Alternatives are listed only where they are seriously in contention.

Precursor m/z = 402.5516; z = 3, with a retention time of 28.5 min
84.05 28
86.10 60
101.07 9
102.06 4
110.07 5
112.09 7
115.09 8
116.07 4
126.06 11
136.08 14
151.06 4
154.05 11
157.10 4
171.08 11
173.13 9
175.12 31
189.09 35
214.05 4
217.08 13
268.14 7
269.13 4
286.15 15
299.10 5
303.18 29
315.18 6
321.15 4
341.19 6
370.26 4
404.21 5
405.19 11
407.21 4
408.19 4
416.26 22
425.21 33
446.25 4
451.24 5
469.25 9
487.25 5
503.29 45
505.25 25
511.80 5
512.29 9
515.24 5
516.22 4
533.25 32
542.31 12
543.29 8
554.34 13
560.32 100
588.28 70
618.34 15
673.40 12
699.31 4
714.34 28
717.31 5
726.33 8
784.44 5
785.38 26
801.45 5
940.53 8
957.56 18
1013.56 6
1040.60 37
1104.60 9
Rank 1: TM(ox)RQLGSLQR
How sure: firm, 99%
Formula: C48H88N18O16S
Precursor mass error: -1.4 ppm
Intensity explained: 57%
Bonds covered: 9 of 9
Measured neutral mass: 1204.633 Da
Order not fixed by the main ion series: none
Peaks accounted for: imm. Q-NH3 (84.05); imm. L/I (86.10); imm. Q (101.07); imm. R-NH3 (112.09); y_1 (175.12); y_2-NH3 (286.15); y_2 (303.18); b_3-CH4SO (341.19); b_3 (405.19); y_3 (416.26); b_4-CH4SO (469.25); y_4 (503.29); a_4 (505.25); b_4-H2O (515.24); b_4-NH3 (516.22); b_4 (533.25); y_5-H2O (542.31); y_5-NH3 (543.29); y_5 (560.32); y_6 (673.40); y_7-NH3 (784.44); y_7 (801.45); y_8-NH3 (940.53); y_8 (957.56); y_9-CH4SO (1040.60); y_9 (1104.60)

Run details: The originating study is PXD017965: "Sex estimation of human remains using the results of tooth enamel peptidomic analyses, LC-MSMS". Source species: Homo sapiens. Sample details: material: tooth enamel (archaeological remains). Was there a digestion step? No, the peptides were measured without protease treatment. These spectra were measured on Q Exactive.